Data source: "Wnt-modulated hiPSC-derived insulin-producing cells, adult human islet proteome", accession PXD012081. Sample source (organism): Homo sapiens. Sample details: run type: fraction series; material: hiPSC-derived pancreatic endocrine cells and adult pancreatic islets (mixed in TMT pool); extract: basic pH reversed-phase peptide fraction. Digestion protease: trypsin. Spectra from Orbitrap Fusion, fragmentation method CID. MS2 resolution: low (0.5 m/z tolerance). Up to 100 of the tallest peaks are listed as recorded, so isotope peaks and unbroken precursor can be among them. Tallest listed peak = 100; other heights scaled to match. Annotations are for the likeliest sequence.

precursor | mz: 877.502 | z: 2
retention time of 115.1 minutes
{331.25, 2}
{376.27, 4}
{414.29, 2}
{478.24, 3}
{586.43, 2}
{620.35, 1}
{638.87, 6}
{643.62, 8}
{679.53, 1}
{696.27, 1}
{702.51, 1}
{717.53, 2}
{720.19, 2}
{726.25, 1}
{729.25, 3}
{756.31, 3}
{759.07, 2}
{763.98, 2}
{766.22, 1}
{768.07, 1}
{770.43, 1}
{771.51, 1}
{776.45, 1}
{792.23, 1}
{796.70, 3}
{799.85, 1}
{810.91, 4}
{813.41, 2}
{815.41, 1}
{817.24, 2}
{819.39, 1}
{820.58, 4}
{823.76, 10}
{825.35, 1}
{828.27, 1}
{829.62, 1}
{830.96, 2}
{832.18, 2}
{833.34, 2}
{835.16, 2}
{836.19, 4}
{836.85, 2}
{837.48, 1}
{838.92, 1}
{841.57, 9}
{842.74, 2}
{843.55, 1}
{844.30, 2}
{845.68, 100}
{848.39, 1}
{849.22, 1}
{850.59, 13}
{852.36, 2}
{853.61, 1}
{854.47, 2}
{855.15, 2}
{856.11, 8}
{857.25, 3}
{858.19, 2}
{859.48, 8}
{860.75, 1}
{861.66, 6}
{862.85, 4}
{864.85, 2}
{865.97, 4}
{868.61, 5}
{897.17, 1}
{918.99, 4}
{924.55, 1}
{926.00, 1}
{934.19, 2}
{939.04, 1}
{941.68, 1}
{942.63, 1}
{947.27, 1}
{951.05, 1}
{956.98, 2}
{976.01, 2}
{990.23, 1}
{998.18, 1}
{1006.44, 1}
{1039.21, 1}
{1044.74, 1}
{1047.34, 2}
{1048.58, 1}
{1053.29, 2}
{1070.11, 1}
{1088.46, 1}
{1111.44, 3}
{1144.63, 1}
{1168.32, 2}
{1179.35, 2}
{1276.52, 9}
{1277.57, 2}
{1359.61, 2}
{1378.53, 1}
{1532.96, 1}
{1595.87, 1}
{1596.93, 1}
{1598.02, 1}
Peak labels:
ion	m/z
y9	1276.52
y4	643.62
y9++	638.87
prec-H2O++	868.61
y1	376.27
b7	1111.44
y5	756.31
b2	478.24
y9 13C	1277.57
y3	586.43
Matches:
  [TMT6plex]-TM[Oxidation]PPYYLGPLK[TMT6plex]	probable
Mods: a TMT 6/10/11-plex tag on the N-terminus, oxidation on M2 and a TMT 6/10/11-plex tag on K11
Monoisotopic mass: 1752.9890 Da
Matched intensity: 13%
Protein: Integrator complex subunit 6 (INTS6, Q9UL03)
Species: Homo sapiens